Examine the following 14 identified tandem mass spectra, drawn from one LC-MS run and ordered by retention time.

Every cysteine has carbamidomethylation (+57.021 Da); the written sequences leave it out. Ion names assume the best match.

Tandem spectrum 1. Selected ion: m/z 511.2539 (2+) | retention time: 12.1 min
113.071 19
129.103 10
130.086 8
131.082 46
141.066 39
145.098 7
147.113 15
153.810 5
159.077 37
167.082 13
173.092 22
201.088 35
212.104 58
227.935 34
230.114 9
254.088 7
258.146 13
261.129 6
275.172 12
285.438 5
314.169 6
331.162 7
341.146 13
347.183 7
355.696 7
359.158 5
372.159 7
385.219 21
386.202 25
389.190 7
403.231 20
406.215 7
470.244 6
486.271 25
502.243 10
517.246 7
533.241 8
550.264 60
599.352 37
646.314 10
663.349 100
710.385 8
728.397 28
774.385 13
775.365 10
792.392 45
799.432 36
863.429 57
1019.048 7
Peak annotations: y1-H2O (129.103); y1-NH3 (130.086); a2 (131.082); b2-H2O (141.066); int TA-CO (145.098); y1 (147.113); b2 (159.077); int TA (173.092); int AE (201.088); b3-H2O (212.104); b3 (230.114); y2-NH3 (258.146); int LM[+15.9949] (261.129); y2 (275.172); int AEL (314.169); a4 (331.162); b4-H2O (341.146); b4 (359.158); y3-H2O (385.219); y3-NH3 (386.202); y3 (403.231); y4-CH4SO (486.271); p-H2O^2+ (502.243); int LM[+15.9949]QQ (517.246); y4-NH3 (533.241); y4 (550.264); y5-CH4SO (599.352); y5 (663.349); y6-CH4SO (728.397); y6-H2O (774.385); y6-NH3 (775.365); y6 (792.392); y7-CH4SO (799.432); y7 (863.429)
Candidates:
  GTAELM[+15.9949]QQK (prob. 99%)

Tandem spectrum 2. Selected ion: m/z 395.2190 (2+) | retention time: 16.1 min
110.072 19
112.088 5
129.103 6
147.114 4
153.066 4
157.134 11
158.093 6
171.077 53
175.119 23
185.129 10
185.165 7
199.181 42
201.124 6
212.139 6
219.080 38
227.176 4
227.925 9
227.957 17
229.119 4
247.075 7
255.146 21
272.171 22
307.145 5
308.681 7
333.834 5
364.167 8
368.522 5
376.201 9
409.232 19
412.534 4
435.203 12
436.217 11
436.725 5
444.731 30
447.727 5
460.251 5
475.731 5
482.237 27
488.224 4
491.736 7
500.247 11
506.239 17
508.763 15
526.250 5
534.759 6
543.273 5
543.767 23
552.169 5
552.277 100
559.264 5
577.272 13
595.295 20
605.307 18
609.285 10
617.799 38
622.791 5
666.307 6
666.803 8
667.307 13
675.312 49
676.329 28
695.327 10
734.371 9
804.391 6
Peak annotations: y1-H2O (129.103); y1 (147.114); a2 (157.134); b2 (185.129); y2 (307.145); y3 (364.167); y4 (435.203); y5 (506.239); y6 (605.307)
Candidates:
  IAVAAGCK (prob. 90%)

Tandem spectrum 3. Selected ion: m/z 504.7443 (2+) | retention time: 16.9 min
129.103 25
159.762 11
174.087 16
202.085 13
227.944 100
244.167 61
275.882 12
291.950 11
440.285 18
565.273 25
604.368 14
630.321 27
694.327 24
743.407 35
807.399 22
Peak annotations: a2 (174.087); b2 (202.085); y5 (565.273); y6-CH4SO (630.321); y6 (694.327); y7-CH4SO (743.407); y7 (807.399)
Candidates:
  NSLESM[+15.9949]GVR (prob. 90%)

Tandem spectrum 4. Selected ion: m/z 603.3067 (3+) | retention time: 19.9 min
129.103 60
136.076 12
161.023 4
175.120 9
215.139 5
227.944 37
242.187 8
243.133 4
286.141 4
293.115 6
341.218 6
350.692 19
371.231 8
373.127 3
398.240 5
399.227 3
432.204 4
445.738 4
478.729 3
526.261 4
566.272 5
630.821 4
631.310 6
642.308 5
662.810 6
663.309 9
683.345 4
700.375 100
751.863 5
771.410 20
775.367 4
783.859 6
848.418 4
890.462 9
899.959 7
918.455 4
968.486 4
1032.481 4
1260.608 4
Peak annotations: imm(Y) (136.076); y1 (175.120); int EI-CO (215.139); b2 (242.187); int EI (243.133); int YE (293.115); y6^2+ (350.692); b3 (371.231); b7^2+ (445.738); int PGENK (526.261); y11^2+ (662.810); y11^2+ iso1 (663.309); y6-NH3 (683.345); y6 (700.375); y13-CH4SO^2+ (751.863); y7 (771.410); y13^2+ (783.859); b7 (890.462); y8 (918.455); y9 (1032.481); y11-CH4SO (1260.608)
Candidates:
  LKEIYENM[+15.9949]APGENKR (prob. 99%)

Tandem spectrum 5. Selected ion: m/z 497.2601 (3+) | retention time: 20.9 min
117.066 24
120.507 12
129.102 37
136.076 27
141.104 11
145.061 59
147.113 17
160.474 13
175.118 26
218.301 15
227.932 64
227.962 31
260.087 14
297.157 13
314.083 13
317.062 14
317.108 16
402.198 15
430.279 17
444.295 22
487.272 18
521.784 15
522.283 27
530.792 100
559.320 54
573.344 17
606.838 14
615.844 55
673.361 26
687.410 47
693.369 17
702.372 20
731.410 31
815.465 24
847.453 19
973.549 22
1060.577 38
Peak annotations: a2 (117.066); b2 (145.061); y1 (175.118); b3 (260.087); b4 (317.108); y4 (430.279); y9^2+ (487.272); y10-H2O^2+ (521.784); y10-NH3^2+ (522.283); y10^2+ (530.792); y5 (559.320); y12-H2O^2+ (606.838); y12^2+ (615.844); y13^2+ (673.361); y6 (687.410); y7 (815.465); y9 (973.549); y10 (1060.577)
Candidates:
  SGDGLSGTQKEAALR (prob. 99%)

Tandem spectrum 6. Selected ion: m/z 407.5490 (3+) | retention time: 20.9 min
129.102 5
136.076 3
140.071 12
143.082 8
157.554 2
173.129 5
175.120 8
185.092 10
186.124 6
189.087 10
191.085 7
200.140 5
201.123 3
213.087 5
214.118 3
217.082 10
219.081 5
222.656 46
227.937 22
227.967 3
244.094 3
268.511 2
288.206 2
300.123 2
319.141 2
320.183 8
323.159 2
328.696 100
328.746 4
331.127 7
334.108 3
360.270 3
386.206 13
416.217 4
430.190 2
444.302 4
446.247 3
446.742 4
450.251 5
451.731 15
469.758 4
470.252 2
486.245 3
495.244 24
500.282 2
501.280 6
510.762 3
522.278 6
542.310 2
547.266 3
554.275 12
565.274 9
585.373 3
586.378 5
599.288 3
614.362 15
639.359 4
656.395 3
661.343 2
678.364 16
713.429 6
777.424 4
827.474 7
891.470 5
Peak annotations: y1-H2O (129.102); a2 (173.129); b2 (201.123); y7^2+ (446.247); y3 (450.251); y4-CH4SO (501.280); y8^2+ (510.762); y9-CH4SO^2+ (522.278); y4-H2O (547.266); y9^2+ (554.275); y4 (565.274); y5-CH4SO (614.362); y5-NH3 (661.343); y5 (678.364); y6-CH4SO (713.429); y6 (777.424); y7-CH4SO (827.474); y7 (891.470)
Candidates:
  LSENVIDRM[+15.9949]K (prob. 90%)

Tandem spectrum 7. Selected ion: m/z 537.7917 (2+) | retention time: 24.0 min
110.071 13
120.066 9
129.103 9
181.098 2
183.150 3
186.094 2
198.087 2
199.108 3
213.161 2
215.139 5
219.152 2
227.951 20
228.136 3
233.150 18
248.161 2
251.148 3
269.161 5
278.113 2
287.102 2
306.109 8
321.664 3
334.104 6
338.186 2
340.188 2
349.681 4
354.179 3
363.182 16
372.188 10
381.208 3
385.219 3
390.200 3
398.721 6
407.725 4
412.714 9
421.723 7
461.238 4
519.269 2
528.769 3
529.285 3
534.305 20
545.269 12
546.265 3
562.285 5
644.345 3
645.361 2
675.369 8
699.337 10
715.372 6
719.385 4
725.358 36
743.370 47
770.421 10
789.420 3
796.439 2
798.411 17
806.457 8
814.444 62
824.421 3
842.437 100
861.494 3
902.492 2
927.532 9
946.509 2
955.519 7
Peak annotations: y1 (120.066); int PT-H2O (181.098); int PT (199.108); int VI (213.161); y2-H2O (215.139); y2 (233.150); b6^2+ (321.664); b7-H2O^2+ (363.182); b7^2+ (372.188); b8-H2O^2+ (412.714); b8^2+ (421.723); p-NH3^2+ (529.285); b5 (545.269); a7 (715.372); b7-H2O (725.358); b7 (743.370); a8 (814.444); b8-H2O (824.421); b8 (842.437); a9 (927.532); b9 (955.519)
Candidates:
  TGRTEPTVIT (prob. 90%)
Probably co-isolated: KNLGQPPAHL [z=2] - y2 (269.161); y5 (534.305); y7 (719.385); b8 (806.457); y9 (946.509)

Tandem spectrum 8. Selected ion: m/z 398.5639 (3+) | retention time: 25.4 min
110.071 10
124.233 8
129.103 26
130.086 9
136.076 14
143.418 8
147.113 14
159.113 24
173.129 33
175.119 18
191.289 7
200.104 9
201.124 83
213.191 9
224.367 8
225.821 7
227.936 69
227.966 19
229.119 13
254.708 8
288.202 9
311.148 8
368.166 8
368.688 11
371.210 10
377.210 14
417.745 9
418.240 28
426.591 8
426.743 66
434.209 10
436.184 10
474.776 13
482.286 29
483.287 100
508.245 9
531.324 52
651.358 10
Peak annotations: imm(H) (110.071); y1 (175.119); a2 (201.124); b2 (229.119); y2 (288.202); y6^2+ (377.210); y7-H2O^2+ (417.745); y7^2+ (426.743); y8-NH3^2+ (474.776); y4 (482.286); y8^2+ (483.287); y9-NH3^2+ (531.324)
Candidates:
  DLIVRDHGIR (prob. 99%)

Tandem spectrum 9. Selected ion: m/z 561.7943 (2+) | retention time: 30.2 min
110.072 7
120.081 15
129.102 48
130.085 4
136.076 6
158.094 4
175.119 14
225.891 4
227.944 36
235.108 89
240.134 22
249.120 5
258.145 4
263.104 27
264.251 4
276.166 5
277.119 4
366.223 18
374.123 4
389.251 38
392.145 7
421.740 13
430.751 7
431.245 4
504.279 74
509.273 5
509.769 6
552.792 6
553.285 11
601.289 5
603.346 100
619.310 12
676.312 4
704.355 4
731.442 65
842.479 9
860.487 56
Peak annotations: imm(F) (120.081); y1-NH3 (158.094); y1 (175.119); a2 (235.108); int EK-H2O (240.134); int EK (258.145); b2 (263.104); y2 (276.166); int FE (277.119); y6^2+ (366.223); y3 (389.251); b3 (392.145); y7-H2O^2+ (421.740); y7^2+ (430.751); y4 (504.279); p-H2O^2+ (552.792); p-NH3^2+ (553.285); y5 (603.346); b5 (619.310); y6 (731.442); y7-H2O (842.479); y7 (860.487)
Candidates:
  DFEKVDLTR (prob. 99%)

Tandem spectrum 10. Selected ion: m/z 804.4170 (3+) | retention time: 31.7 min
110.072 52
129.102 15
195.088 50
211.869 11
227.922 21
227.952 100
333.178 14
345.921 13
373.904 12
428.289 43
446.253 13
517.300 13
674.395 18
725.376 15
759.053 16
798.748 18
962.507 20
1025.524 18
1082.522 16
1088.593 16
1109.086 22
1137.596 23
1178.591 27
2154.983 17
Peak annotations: imm(H) (110.072); y1-H2O (129.102); b2 (195.088); y3 (333.178); y5 (517.300); b7 (674.395); b14^2+ (725.376); p-NH3^3+ (798.748); y9 (962.507); y21^2+ (1109.086); y22^2+ (1137.596); y11 (1178.591)
Candidates:
  HGPVGLLHVDAHTDTTDKALGEK (prob. 90%)

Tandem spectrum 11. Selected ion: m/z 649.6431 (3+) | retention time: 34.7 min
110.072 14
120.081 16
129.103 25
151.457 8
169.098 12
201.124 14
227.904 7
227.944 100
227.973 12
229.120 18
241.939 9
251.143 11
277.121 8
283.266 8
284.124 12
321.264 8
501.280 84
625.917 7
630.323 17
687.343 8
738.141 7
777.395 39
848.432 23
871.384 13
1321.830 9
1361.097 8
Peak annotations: imm(F) (120.081); int PA (169.098); a2 (201.124); b2 (229.120); y5^2+ (251.143); int FE (277.121); int PAD (284.124); y5 (501.280); y6 (630.323); y7 (777.395); y8 (848.432)
Candidates:
  VEPADASATEQAFEPATGR (prob. 90%)

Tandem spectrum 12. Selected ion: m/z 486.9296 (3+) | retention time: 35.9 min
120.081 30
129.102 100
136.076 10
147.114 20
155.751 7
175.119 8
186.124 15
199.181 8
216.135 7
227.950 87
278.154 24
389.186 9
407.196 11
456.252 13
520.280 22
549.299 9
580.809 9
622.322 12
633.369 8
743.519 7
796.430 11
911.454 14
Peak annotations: imm(F) (120.081); y1-H2O (129.102); imm(Y) (136.076); y1 (147.114); int GK (186.124); b2 (216.135); y2 (278.154); y3-H2O (389.186); y3 (407.196); y4 (520.280); y10^2+ (622.322); y5 (633.369); y6 (796.430); y7 (911.454)
Candidates:
  SKFGKDYLLEMK (prob. 99%)

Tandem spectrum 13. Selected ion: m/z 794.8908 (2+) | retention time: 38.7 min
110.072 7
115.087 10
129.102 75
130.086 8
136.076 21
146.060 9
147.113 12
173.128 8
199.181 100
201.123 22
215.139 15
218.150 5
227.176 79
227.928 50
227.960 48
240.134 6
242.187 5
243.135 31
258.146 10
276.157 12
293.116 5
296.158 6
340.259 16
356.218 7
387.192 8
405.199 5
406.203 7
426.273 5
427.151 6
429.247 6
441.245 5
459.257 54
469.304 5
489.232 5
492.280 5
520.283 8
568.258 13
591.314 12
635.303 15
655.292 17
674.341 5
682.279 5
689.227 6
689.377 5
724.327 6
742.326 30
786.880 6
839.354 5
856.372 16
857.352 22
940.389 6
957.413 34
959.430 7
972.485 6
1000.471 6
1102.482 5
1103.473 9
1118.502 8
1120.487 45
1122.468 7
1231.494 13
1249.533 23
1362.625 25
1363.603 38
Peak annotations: y1-H2O (129.102); y1-NH3 (130.086); imm(Y) (136.076); y1 (147.113); a2 (199.181); int LE-CO (215.139); b2 (227.176); int LE (243.135); y2-H2O (258.146); y2 (276.157); int EY (293.116); b3 (340.259); int ILE (356.218); y3-H2O (387.192); y3 (405.199); b4 (469.304); y4 (568.258); y5 (655.292); y6-H2O (724.327); y6 (742.326); y7-NH3 (839.354); y7 (856.372); y8-NH3 (940.389); y8 (957.413); y9-H2O (1102.482); y9-NH3 (1103.473); y9 (1120.487); y10-H2O (1231.494); y10 (1249.533); y11 (1362.625)
Candidates:
  LILEYTNSSYEEK (prob. 99%)

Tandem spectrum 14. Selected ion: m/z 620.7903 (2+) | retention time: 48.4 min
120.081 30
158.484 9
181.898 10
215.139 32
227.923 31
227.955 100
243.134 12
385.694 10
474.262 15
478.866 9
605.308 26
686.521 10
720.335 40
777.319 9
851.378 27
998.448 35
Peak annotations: imm(F) (120.081); a2 (215.139); b2 (243.134); y4 (474.262); y5 (605.308); y6 (720.335); y7 (851.378); y8 (998.448)
Candidates:
  ELFMDMLADR (prob. 99%)

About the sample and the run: The study covers Mus musculus and Heterocephalus glaber. The sample: extract: in-gel tryptic digest. Cleaved with trypsin. The fragmentation method was HCD, and the measurements were made on Orbitrap Exploris 480.